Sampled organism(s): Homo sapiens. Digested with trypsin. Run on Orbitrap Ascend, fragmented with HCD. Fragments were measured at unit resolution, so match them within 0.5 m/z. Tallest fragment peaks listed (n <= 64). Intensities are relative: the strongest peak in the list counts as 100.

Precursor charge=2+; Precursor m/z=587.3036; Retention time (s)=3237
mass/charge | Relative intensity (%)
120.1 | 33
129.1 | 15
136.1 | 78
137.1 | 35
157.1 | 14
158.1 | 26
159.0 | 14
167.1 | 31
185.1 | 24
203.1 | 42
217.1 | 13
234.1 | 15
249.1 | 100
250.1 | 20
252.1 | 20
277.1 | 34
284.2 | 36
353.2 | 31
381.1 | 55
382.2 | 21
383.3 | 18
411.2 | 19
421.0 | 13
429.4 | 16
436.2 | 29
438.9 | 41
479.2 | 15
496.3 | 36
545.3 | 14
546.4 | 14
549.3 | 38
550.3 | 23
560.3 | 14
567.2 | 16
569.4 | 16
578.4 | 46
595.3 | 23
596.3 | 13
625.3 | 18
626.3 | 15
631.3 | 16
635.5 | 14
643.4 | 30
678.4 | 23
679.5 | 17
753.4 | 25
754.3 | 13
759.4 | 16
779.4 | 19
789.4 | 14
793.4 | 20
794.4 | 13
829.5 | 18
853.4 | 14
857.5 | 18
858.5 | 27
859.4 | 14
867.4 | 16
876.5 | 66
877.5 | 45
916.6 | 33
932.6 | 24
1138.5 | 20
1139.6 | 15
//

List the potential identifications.
#1 AGESWFLVEK(+8.01) [0.99]

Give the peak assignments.
Imm-F	120.1
b2	129.1
y2	284.2
y3	383.3
y4	496.3
prec-H2O(2+)	578.4
y5	643.4
b6	678.4
y6	829.5
y7	916.6